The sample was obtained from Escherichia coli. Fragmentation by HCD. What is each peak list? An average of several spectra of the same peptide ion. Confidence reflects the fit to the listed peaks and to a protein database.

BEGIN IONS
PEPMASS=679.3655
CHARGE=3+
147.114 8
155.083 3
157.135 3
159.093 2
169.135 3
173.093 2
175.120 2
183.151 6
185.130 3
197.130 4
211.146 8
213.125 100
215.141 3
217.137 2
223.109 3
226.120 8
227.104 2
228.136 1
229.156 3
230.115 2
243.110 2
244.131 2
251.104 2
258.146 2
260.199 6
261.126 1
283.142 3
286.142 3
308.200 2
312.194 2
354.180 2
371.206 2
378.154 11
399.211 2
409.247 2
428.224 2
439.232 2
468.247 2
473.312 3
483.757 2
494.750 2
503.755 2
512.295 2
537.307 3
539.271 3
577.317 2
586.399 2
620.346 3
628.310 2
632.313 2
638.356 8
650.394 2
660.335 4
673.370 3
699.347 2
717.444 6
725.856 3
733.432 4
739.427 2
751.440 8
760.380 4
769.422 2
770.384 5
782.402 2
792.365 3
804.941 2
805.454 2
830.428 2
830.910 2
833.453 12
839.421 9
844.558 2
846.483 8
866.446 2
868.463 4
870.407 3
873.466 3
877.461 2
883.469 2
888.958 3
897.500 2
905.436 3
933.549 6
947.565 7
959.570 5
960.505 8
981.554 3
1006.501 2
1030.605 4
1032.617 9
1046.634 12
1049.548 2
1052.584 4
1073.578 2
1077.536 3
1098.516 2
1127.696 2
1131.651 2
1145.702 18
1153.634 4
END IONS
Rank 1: AGNKGAEAALTALEMINVLK and a sodium ion in place of a proton (+21.982 Da), position not fixed by the fragments (very strong)
From protein: 6,7-dimethyl-8-ribityllumazine synthase (ribE, P61714)
Protein positions: 133-152
Organism: Escherichia coli
Ion assignments:
147.114	y1
243.110	b3
260.199	y2
354.180	b4-NH3
371.206	b4
428.224	b5
473.312	y4
494.750	b11-H2O²⁺
503.755	b11²⁺
539.271	b12²⁺
586.399	y5
660.335	b14²⁺
673.370	p-H2O³⁺
717.444	y6
725.856	b15²⁺
769.422	y14²⁺
782.402	b16²⁺
792.365	b9
804.941	y15²⁺
805.454	y15²⁺ iso1
830.910	b17-NH3²⁺
833.453	y16²⁺
839.421	b17²⁺
846.483	y7
888.958	b18²⁺
897.500	y17²⁺
959.570	y8
1006.501	b11
1030.605	y9
1049.548	a12
1077.536	b12
1131.651	y10